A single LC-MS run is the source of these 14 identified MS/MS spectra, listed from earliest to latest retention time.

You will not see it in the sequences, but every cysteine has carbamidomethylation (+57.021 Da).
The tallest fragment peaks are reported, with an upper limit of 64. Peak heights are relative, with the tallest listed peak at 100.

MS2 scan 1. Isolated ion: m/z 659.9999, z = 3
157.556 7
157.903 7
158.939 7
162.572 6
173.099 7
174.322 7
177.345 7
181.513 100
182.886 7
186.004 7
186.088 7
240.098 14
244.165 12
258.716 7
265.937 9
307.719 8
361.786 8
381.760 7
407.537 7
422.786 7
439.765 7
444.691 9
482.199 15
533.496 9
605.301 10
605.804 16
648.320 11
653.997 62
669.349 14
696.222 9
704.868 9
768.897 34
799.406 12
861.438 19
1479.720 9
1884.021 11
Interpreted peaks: [(240.098, "b2-NH3"), (244.165, "y2"), (482.199, "b5-NH3"), (605.301, "y12(2+)"), (653.997, "parent-H2O(3+)"), (669.349, "y13(2+)"), (704.868, "y14(2+)"), (768.897, "y16(2+)"), (799.406, "y8"), (861.438, "y18(2+)")]
Assignment: QQGQGAAKPQGQGQGQGQPK - fairly high, 90%
Calculated monoisotopic mass: 1976.9776 Da; Protein match: TRUD domain-containing protein (CHLRE_01g007651v5, A0A2K3E560)

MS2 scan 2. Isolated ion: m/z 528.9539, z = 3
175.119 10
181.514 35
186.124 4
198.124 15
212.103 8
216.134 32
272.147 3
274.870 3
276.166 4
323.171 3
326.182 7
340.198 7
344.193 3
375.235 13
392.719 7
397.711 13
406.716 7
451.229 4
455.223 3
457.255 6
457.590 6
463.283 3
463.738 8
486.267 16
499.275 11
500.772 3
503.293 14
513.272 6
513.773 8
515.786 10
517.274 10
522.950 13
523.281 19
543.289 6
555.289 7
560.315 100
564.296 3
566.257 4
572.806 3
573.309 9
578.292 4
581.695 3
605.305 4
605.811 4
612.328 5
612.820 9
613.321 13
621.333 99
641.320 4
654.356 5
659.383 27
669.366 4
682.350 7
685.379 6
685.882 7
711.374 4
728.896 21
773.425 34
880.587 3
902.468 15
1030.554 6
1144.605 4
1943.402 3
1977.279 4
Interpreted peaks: [(175.119, "y1"), (198.124, "int. SK-H2O"), (212.103, "int. PN"), (216.134, "int. SK"), (272.147, "y5-NH3(2+)"), (276.166, "y2"), (326.182, "b4-H2O"), (340.198, "int. KPN"), (344.193, "b4"), (375.235, "y3"), (397.711, "b8-H2O(2+)"), (406.716, "b8(2+)"), (455.223, "b9-NH3(2+)"), (457.255, "y12(3+)"), (457.590, "y12(3+) iso1"), (463.738, "b9(2+)"), (486.267, "y4-NH3"), (503.293, "y4"), (513.272, "b10(2+)"), (515.786, "y9(2+)"), (522.950, "parent-H2O(3+)"), (523.281, "parent-NH3(3+)"), (543.289, "y5-NH3"), (555.289, "b6"), (560.315, "y5"), (564.296, "y10-NH3(2+)"), (572.806, "y10(2+)"), (605.811, "b12(2+)"), (612.328, "y11-H2O(2+)"), (612.820, "y11-NH3(2+)"), (613.321, "y11-NH3(2+) iso1"), (621.333, "y11(2+)"), (659.383, "y6"), (682.350, "int. PNKENV"), (685.379, "y12(2+)"), (685.882, "y12(2+) iso1"), (728.896, "y13(2+)"), (773.425, "y7"), (902.468, "y8"), (1030.554, "y9"), (1144.605, "y10")]
Assignment: GASKPNKENVGQVTR - high, 99%
Calculated monoisotopic mass: 1583.8380 Da; Protein match: Large ribosomal subunit protein uL11c (CHLRE_10g423650v5, A8ICE4)

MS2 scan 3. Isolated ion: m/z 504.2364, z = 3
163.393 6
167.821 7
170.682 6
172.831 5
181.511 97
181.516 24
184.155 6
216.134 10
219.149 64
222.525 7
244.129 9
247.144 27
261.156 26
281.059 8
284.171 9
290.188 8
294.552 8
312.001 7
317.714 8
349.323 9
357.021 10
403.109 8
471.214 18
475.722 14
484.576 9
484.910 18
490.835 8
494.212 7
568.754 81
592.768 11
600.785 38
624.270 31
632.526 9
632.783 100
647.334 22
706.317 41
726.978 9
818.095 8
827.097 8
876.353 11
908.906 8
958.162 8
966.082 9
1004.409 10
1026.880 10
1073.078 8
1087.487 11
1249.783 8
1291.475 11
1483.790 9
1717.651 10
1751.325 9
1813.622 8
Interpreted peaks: [(219.149, "a2"), (244.129, "y2-NH3"), (247.144, "b2"), (261.156, "y2"), (471.214, "y12(3+)"), (475.722, "y8(2+)"), (568.754, "y10(2+)"), (600.785, "y11-CH4SO(2+)"), (624.270, "y11-NH3(2+)"), (632.783, "y11(2+)"), (706.317, "y12(2+)")]
Assignment: VFQGEREM(+15.99)AADNK - fairly high, 90%
Calculated monoisotopic mass: 1509.6882 Da; Protein match: Uncharacterized protein (CHLRE_09g393200v5, A0A2K3DDD4)

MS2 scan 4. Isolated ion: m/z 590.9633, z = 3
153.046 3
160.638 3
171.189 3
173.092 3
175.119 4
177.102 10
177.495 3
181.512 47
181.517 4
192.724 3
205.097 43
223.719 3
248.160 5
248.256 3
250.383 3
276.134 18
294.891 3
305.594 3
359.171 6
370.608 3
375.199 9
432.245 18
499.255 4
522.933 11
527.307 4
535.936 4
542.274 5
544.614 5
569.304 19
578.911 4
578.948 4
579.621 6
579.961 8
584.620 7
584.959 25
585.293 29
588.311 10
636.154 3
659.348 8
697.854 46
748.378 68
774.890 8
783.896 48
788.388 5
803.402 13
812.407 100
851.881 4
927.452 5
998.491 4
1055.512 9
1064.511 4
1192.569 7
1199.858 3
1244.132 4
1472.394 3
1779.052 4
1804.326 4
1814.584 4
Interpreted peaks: [(173.092, "int. AT"), (177.102, "a2"), (205.097, "b2"), (248.160, "y2"), (276.134, "b3"), (359.171, "b4-H2O"), (432.245, "y4"), (499.255, "y13(3+)"), (522.933, "y14(3+)"), (569.304, "y5"), (584.959, "parent-H2O(3+)"), (585.293, "parent-NH3(3+)"), (697.854, "y12(2+)"), (748.378, "y13(2+)"), (774.890, "y14-H2O(2+)"), (783.896, "y14(2+)"), (803.402, "y15-H2O(2+)"), (812.407, "y15(2+)")]
Assignment: FGATSERPQIDHPSTK - fairly high, 90%
Calculated monoisotopic mass: 1769.8697 Da; Protein match: Uncharacterized protein (CHLRE_13g567363v5, A0A2K3CZD8)

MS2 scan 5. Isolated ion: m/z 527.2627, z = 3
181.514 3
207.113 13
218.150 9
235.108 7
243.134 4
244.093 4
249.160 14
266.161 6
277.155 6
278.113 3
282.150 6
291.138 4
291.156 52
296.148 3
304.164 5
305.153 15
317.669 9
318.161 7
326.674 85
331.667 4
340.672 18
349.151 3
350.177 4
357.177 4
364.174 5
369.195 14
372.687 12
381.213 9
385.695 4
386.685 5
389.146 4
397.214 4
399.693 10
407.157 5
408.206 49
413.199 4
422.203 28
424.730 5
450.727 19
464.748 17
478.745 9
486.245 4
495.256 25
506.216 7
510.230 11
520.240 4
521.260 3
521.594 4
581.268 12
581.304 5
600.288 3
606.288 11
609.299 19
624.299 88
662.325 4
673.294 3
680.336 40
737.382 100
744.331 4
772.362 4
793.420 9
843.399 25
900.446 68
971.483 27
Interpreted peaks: [(207.113, "int. AY-CO"), (218.150, "y2"), (235.108, "int. AY"), (243.134, "int. LE"), (244.093, "int. EN"), (249.160, "int. YL-CO"), (266.161, "b2"), (277.155, "int. YL"), (278.113, "int. NY"), (296.148, "b5-H2O(2+)"), (305.153, "b5(2+)"), (331.667, "b6-H2O(2+)"), (340.672, "b6(2+)"), (349.151, "int. NYA"), (357.177, "int. LEN"), (369.195, "y6(2+)"), (381.213, "y3"), (389.146, "int. ENY-H2O"), (407.157, "int. ENY"), (413.199, "b7-H2O(2+)"), (422.203, "b7(2+)"), (450.727, "y7(2+)"), (478.745, "b8(2+)"), (486.245, "y8(2+)"), (495.256, "y4"), (510.230, "b4"), (520.240, "int. YLEN"), (521.260, "parent-H2O(3+)"), (521.594, "parent-H2O(3+) iso1"), (581.304, "a5"), (600.288, "b10(2+)"), (606.288, "y5-H2O"), (609.299, "b5"), (624.299, "y5"), (662.325, "b6-H2O"), (680.336, "b6"), (737.382, "y6"), (843.399, "b7"), (900.446, "y7"), (971.483, "y8")]
Assignment: HKDEVAYLENYAK - high, 99%
Calculated monoisotopic mass: 1578.7678 Da; Protein match: 28 kDa inner dynein arm light chain, axonemal (IDA4, Q39604)

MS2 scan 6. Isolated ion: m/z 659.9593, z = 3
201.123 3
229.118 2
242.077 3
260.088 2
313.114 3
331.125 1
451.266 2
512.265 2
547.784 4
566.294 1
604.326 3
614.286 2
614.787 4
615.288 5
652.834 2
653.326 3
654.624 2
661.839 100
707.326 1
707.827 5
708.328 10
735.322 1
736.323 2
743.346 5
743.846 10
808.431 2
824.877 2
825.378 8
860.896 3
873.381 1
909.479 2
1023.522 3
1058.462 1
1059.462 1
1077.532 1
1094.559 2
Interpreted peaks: [(242.077, "b3-H2O"), (260.088, "b3"), (313.114, "b4-H2O"), (331.125, "b4"), (614.286, "y12(2+)"), (707.326, "y13(2+)"), (735.322, "y7")]
Assignment: DGSAYAWGINAHGQCGTGR - fairly high, 90%
Calculated monoisotopic mass: 1976.8548 Da; Protein match: Regulator of chromosome condensation (CHLRE_17g742200v5, A8JEA7)

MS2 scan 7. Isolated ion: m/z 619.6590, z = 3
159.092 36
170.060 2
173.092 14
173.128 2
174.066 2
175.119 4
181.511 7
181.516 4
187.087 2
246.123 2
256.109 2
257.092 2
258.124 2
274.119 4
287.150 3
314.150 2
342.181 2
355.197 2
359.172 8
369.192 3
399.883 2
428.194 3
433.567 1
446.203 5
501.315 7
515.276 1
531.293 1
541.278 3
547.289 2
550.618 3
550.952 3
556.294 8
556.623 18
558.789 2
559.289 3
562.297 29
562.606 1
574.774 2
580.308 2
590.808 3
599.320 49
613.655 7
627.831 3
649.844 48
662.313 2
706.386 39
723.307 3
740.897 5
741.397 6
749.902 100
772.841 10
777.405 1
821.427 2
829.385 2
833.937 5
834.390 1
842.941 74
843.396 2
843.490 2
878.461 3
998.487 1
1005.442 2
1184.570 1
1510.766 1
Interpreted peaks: [(159.092, "W immonium"), (173.092, "b2"), (175.119, "y1"), (246.123, "int. WS-CO"), (256.109, "int. WS-H2O"), (258.124, "int. AW"), (274.119, "int. WS"), (359.172, "b3"), (428.194, "b4-H2O"), (446.203, "b4"), (501.315, "y4"), (515.276, "y8(2+)"), (531.293, "a5"), (541.278, "b5-H2O"), (559.289, "b5"), (562.297, "y14(3+)"), (590.808, "y10-NH3(2+)"), (599.320, "y10(2+)"), (613.655, "parent-H2O(3+)"), (649.844, "y11(2+)"), (706.386, "y12(2+)"), (740.897, "y13-H2O(2+)"), (741.397, "y13-H2O(2+) iso1"), (749.902, "y13(2+)"), (833.937, "y14-H2O(2+)"), (842.941, "y14(2+)"), (878.461, "y15(2+)")]
Assignment: TAWSLTPAQREDVVQR - high, 99%
Calculated monoisotopic mass: 1855.9541 Da; Protein match: Uncharacterized protein (CHLRE_11g479250v5, A0A2K3D8J9)

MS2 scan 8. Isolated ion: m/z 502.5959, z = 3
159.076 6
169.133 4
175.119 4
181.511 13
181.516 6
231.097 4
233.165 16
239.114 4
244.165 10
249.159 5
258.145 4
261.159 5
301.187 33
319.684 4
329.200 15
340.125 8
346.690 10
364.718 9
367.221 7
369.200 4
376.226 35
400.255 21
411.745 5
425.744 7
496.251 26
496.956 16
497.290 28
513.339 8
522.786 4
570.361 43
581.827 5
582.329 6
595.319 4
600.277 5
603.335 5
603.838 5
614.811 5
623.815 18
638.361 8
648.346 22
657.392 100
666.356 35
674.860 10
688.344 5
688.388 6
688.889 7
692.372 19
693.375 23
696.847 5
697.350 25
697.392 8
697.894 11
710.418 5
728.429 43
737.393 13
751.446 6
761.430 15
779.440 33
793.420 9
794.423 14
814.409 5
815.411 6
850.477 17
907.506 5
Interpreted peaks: [(175.119, "y1"), (233.165, "a2"), (261.159, "b2"), (346.690, "y6(2+)"), (496.251, "y4"), (595.319, "y5"), (600.277, "b5"), (692.372, "y6"), (696.847, "y12(2+)"), (793.420, "y7"), (814.409, "b7")]
Assignment: IFSDHLTPVSAYR - fairly high, 90%
Calculated monoisotopic mass: 1504.7674 Da; Protein match: anthranilate synthase (CHLRE_06g306601v5, A0A2K3DRC8)

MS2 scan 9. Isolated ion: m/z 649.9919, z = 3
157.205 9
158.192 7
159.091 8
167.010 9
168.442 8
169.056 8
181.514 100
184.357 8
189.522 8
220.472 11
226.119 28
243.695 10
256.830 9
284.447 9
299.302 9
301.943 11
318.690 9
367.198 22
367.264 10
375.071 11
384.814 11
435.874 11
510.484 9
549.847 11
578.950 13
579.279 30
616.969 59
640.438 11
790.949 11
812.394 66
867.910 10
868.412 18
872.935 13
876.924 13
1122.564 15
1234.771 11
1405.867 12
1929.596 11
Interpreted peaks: [(159.091, "W immonium"), (367.198, "y3"), (579.279, "y5"), (616.969, "y15(3+)"), (812.394, "y13(2+)"), (867.910, "y14-NH3(2+)"), (868.412, "y14-NH3(2+) iso1"), (1122.564, "y9")]
Assignment: VPQPEFQWTQKPDYGK - fairly high, 90%
Calculated monoisotopic mass: 1946.9527 Da; Protein match: Uncharacterized protein (CHLRE_09g393954v5, A8J098)

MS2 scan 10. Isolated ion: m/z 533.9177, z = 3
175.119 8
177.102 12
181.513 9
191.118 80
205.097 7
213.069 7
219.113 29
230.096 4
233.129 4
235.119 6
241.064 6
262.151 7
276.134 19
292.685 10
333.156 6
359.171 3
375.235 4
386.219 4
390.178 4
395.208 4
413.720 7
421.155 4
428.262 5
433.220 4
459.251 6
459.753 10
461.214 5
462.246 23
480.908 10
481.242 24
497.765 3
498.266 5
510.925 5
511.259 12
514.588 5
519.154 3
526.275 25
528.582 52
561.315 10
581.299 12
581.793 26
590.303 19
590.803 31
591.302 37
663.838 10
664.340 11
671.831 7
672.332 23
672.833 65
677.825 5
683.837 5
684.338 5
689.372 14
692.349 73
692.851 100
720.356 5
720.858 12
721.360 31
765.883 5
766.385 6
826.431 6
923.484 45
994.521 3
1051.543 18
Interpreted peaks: [(175.119, "y1"), (230.096, "a2"), (292.685, "y5(2+)"), (421.155, "b3"), (428.262, "y4"), (459.251, "y8(2+)"), (581.299, "y10-H2O(2+)"), (590.303, "y10(2+)"), (671.831, "y11(2+)"), (720.356, "y12(2+)")]
Assignment: CPYDFFADRPGVR - fairly high, 90%
Calculated monoisotopic mass: 1598.7300 Da
Looks chimeric with: AFGFQGAPHQWISR, 3+, precursor 534.60. Ions: b2 219.113, y2 262.151, b3 276.134, y3 375.235, y4 561.315, y5 689.372, y6 826.431, y7 923.484, y8 994.521, y9 1051.543

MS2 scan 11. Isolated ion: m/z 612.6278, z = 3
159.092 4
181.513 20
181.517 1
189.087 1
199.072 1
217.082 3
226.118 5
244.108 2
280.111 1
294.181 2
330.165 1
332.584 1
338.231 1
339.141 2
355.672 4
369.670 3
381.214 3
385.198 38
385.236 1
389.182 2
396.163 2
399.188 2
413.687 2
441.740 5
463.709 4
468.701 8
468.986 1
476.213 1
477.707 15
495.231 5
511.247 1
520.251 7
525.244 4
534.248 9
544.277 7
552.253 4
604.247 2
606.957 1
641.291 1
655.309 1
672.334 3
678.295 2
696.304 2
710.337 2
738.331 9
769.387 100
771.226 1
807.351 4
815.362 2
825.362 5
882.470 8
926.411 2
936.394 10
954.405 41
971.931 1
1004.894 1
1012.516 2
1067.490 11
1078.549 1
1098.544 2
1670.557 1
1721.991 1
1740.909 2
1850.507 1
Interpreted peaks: [(159.092, "W immonium"), (189.087, "int. SE-CO"), (199.072, "int. SE-H2O"), (217.082, "int. SE"), (226.118, "int. PQ"), (244.108, "int. GW"), (294.181, "y2"), (330.165, "int. SEI"), (339.141, "b4"), (369.670, "b8(2+)"), (381.214, "y3"), (385.198, "y6(2+)"), (389.182, "int. PQY"), (396.163, "b5"), (441.740, "y7(2+)"), (468.701, "b10-H2O(2+)"), (476.213, "int. PQYS"), (477.707, "b10(2+)"), (495.231, "b6"), (525.244, "b11-H2O(2+)"), (534.248, "b11(2+)"), (544.277, "y4"), (552.253, "b7"), (606.957, "parent-NH3(3+)"), (655.309, "y5-NH3"), (672.334, "y5"), (710.337, "a8"), (738.331, "b8"), (769.387, "y6"), (807.351, "b9-H2O"), (825.362, "b9"), (882.470, "y7"), (926.411, "a10"), (936.394, "b10-H2O"), (954.405, "b10"), (1067.490, "b11"), (1098.544, "y9")]
Assignment: SGGHGVGWSEIPQYSFK - high, 99%
Calculated monoisotopic mass: 1834.8638 Da; Protein match: PsbP C-terminal domain-containing protein (CHLRE_03g198950v5, A8IXU9)

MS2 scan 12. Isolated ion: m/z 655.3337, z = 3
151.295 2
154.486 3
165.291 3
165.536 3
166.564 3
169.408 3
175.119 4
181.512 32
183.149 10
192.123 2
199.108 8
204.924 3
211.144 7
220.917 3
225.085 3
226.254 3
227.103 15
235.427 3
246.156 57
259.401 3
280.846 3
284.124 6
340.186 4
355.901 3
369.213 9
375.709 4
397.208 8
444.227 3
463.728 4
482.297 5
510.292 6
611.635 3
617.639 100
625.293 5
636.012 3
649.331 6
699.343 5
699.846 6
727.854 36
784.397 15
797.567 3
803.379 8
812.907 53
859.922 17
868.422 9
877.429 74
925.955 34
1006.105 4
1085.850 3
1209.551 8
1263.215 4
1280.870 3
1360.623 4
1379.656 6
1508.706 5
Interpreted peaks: [(175.119, "y1"), (183.149, "a2"), (199.108, "int. PE-CO"), (211.144, "b2"), (227.103, "int. PE"), (246.156, "y2"), (284.124, "int. PEG"), (340.186, "b3"), (369.213, "a4"), (397.208, "b4"), (482.297, "a5"), (510.292, "b5"), (617.639, "y17(3+)"), (625.293, "y5"), (649.331, "parent-H2O(3+)"), (699.343, "y12(2+)"), (699.846, "y12(2+) iso1"), (727.854, "y13(2+)"), (784.397, "y14(2+)"), (812.907, "y15(2+)"), (859.922, "b16(2+)"), (868.422, "y16-H2O(2+)"), (877.429, "y16(2+)"), (925.955, "y17(2+)")]
Assignment: LPEGLGSERPFGVTYDAR - high, 99%
Calculated monoisotopic mass: 1962.9799 Da; Protein match: EFHB C-terminal EF-hand domain-containing protein (CHLRE_18g749947v5, A0A2K3CNK8)

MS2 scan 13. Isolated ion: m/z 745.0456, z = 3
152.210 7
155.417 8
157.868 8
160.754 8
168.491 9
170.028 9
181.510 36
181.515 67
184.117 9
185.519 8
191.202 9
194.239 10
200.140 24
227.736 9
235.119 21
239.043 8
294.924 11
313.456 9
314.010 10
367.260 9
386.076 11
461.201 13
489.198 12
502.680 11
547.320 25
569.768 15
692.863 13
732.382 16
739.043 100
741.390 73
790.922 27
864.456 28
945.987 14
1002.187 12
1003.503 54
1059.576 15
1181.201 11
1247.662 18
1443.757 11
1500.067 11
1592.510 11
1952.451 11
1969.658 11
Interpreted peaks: [(200.140, "a2"), (235.119, "int. PH"), (489.198, "b4-NH3"), (547.320, "y5"), (692.863, "y14(2+)"), (732.382, "y15-H2O(2+)"), (739.043, "parent-H2O(3+)"), (741.390, "y15(2+)"), (790.922, "y16(2+)"), (864.456, "y17(2+)"), (945.987, "y18(2+)"), (1003.503, "y19(2+)"), (1059.576, "y11"), (1247.662, "y13")]
Assignment: QVDYFVPHSTGGPSTLSLTAR - fairly high, 90%
Calculated monoisotopic mass: 2232.1175 Da; Protein match: Uncharacterized protein (CHLRE_11g469000v5, A8JC52)

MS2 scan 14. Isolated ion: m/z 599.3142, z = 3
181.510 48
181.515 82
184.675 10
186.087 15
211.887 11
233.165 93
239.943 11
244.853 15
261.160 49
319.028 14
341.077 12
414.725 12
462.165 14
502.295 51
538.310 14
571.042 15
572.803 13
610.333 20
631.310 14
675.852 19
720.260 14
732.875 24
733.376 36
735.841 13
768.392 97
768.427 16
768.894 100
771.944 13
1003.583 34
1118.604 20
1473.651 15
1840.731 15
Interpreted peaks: [(186.087, "int. AN"), (233.165, "a2"), (261.160, "b2"), (462.165, "int. NMTD"), (502.295, "y8(2+)"), (610.333, "y10(2+)"), (631.310, "int. PEFKE"), (675.852, "y11(2+)"), (732.875, "y12(2+)"), (733.376, "y12(2+) iso1"), (768.392, "y13(2+)"), (768.894, "y13(2+) iso1"), (1003.583, "y8"), (1118.604, "y9")]
Assignment: FLANMTDPEFKELLK - fairly high, 90%
Calculated monoisotopic mass: 1794.9226 Da; Protein match: cGMP-dependent protein kinase (CPKG1, Q695H0)

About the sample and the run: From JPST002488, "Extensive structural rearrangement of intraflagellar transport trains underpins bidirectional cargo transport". The sample material stems from Chlamydomonas reinhardtii. Recorded for this sample: strain: CC-4422 (dhc1b-3, mt+); genotype: dhc1b-3 temperature-sensitive dynein-2 heavy chain mutant; material: cilia; treatment: 34 °C for 10 hours, in situ DSSO cross-linking; medium: Tris-acetate-phosphate (TAP); extract: DSSO cross-linked peptides, size exclusion chromatography fraction; fraction: SEC B12. Digestion protease: trypsin. Mass spectrometer used: Orbitrap Eclipse.